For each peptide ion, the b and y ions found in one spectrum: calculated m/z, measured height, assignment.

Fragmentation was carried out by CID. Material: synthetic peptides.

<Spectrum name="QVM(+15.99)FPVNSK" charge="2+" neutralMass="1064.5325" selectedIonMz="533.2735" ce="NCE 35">
<peak_mz>228.134 234.145 348.188 375.170 419.710 447.256 469.244 522.238 544.309 619.291 691.377 832.402 838.413 919.434</peak_mz>
<rel>4.00 5.00 12.00 4.00 14.00 2.00 2.00 2.00 100.00 1.00 31.01 1.00 17.00 1.00</rel>
<ann>"b2+" "y2+" "y3+" "b3+" "y7++" "y4+" "y8++" "b4+" "y5+" "b5+" "y6+" "b7+" "y7+" "b8+"</ann>
</Spectrum>

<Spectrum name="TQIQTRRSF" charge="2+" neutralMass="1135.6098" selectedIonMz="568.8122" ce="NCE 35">
<peak_mz>230.114 343.198 409.219 442.757 454.259 486.273 518.288 728.405</peak_mz>
<rel>100.00 20.00 30.00 100.00 20.00 100.00 20.00 30.00</rel>
<ann>"b2+" "b3+" "y3+" "b7++" "y7++" "b8++" "y8++" "b6+"</ann>
</Spectrum>

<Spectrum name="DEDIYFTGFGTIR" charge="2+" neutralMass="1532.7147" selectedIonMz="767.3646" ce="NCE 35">
<peak_mz>245.077 288.203 360.104 389.251 446.272 473.188 531.274 587.816 593.341 636.251 645.330 650.362 709.851 751.410 783.320 884.367 898.478 941.389 1061.542 1088.457 1145.479 1174.625 1246.526 1289.652 1359.610</peak_mz>
<rel>6.00 6.00 39.99 9.00 34.01 32.01 1.00 1.00 16.00 36.01 4.00 50.00 4.00 46.00 17.00 29.00 70.02 10.00 100.00 21.00 11.00 6.00 5.00 5.00 3.00</rel>
<ann>"b2+" "y2+" "b3+" "y3+" "y4+" "b4+" "y9++" "y10++" "y5+" "b5+" "y11++" "y6+" "y12++" "y7+" "b6+" "b7+" "y8+" "b8+" "y9+" "b9+" "b10+" "y10+" "b11+" "y11+" "b12+"</ann>
</Spectrum>

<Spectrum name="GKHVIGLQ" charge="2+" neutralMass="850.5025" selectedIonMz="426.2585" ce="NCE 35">
<peak_mz>147.076 186.124 260.160 317.182 323.183 333.700 353.224 397.748 430.266 529.334 535.335 592.357 666.393 705.441</peak_mz>
<rel>66.99 9.00 11.00 27.00 5.00 4.00 8.00 1.00 1.00 8.00 81.01 8.00 24.00 100.00</rel>
<ann>"y1+" "b2+" "y2+" "y3+" "b3+" "y6++" "b7++" "y7++" "y4+" "y5+" "b5+" "b6+" "y6+" "b7+"</ann>
</Spectrum>

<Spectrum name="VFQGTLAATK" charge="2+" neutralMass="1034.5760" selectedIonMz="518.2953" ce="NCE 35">
<peak_mz>248.160 302.687 319.198 390.235 468.761 503.319 533.272 604.366 646.356 717.393 788.430 789.446 889.478</peak_mz>
<rel>37.50 25.00 62.50 100.00 25.00 100.00 12.50 25.00 37.50 50.00 37.50 12.50 37.50</rel>
<ann>"y2+" "y6++" "y3+" "y4+" "y9++" "y5+" "b5+" "y6+" "b6+" "b7+" "b8+" "y8+" "b9+"</ann>
</Spectrum>

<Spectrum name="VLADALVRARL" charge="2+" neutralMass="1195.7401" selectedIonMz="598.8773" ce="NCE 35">
<peak_mz>213.160 284.197 288.203 307.708 359.240 399.224 399.769 455.279 457.283 470.261 492.801 515.341 533.330 549.343 583.345 614.410 682.413 727.494 798.531 838.515 909.552 913.558</peak_mz>
<rel>3.00 1.00 1.00 1.00 4.00 3.00 100.00 1.00 6.00 4.00 7.00 2.00 15.00 7.00 9.00 2.00 4.00 2.00 2.00 6.00 3.00 2.00</rel>
<ann>"b2+" "b3+" "y2+" "y5++" "y3+" "b4+" "y7++" "b9++" "y8++" "b5+" "y9++" "y4+" "b10++" "y10++" "b6+" "y5+" "b7+" "y6+" "y7+" "b8+" "b9+" "y8+"</ann>
</Spectrum>

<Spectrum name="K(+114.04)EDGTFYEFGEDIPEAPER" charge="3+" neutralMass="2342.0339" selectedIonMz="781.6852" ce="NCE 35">
<peak_mz>349.677 401.214 406.219 472.251 544.236 601.294 616.267 630.299 645.284 694.820 698.347 709.299 766.812 792.352 811.431 823.354 871.881 926.458 928.921 936.402 955.416 971.921 1055.500 1084.458 1112.522 1231.527 1532.618 1645.702</peak_mz>
<rel>20.00 12.00 1.00 9.00 1.00 4.00 2.00 3.00 4.00 1.00 100.00 5.00 5.00 5.00 5.00 81.98 1.00 7.00 1.00 4.00 5.00 9.00 2.00 6.00 3.00 3.00 1.00 6.00</rel>
<ann>"y6++" "y3+" "y7++" "y4+" "b4+" "y5+" "b9++" "y11++" "b5+" "y12++" "y6+" "b11++" "b12++" "b6+" "y7+" "b13++" "b14++" "y8+" "y16++" "b15++" "b7+" "b16++" "y9+" "b8+" "y10+" "b9+" "b12+" "b13+"</ann>
</Spectrum>

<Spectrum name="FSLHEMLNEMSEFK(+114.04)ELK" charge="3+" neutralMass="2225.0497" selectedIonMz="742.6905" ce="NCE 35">
<peak_mz>235.108 243.129 260.197 316.192 348.192 373.171 389.239 429.713 454.248 485.251 486.734 497.764 551.255 563.284 614.293 616.776 627.805 631.377 660.292 684.827 745.334 778.446 798.347 806.889 858.418 871.410 907.488 919.416 939.940 972.461 983.937 994.520 996.482 1039.998 1040.479 1101.503 1125.561 1232.544 1254.604 1319.576 1368.646 1448.618 1595.687</peak_mz>
<rel>1.00 6.00 18.01 1.00 2.00 2.00 14.00 3.00 3.00 16.00 9.00 15.00 27.00 24.00 11.00 9.00 12.00 40.99 14.00 12.00 4.00 62.99 7.00 7.00 27.00 25.00 39.99 15.00 24.00 21.00 42.99 100.00 18.01 3.00 52.98 41.99 22.00 16.00 5.00 3.00 1.00 6.00 5.00</rel>
<ann>"b2+" "b4++" "y2+" "y4++" "b3+" "b6++" "y3+" "b7++" "y6++" "b4+" "b8++" "y7++" "b9++" "y8++" "b5+" "b10++" "y9++" "y4+" "b11++" "y10++" "b6+" "y5+" "b13++" "y12++" "b7+" "y13++" "y6+" "b14++" "y14++" "b8+" "b15++" "y7+" "y15++" "y16++" "b16++" "b9+" "y8+" "b10+" "y9+" "b11+" "y10+" "b12+" "b13+"</ann>
</Spectrum>

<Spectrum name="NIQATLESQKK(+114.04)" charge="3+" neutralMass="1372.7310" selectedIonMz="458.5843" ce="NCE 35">
<peak_mz>228.134 259.158 261.156 302.674 356.193 367.196 389.251 423.738 427.230 474.261 509.780 517.309 528.278 557.299 573.809 604.341 630.351 641.362 733.384 770.404 846.468</peak_mz>
<rel>17.00 3.00 5.00 4.00 12.00 3.00 3.00 12.00 8.00 5.00 28.00 4.00 4.00 6.00 100.00 16.00 17.00 2.00 4.00 2.00 1.00</rel>
<ann>"b2+" "y3++" "y1+" "y4++" "b3+" "y5++" "y2+" "y6++" "b4+" "y7++" "y8++" "y3+" "b5+" "b10++" "y9++" "y4+" "y10++" "b6+" "y5+" "b7+" "y6+"</ann>
</Spectrum>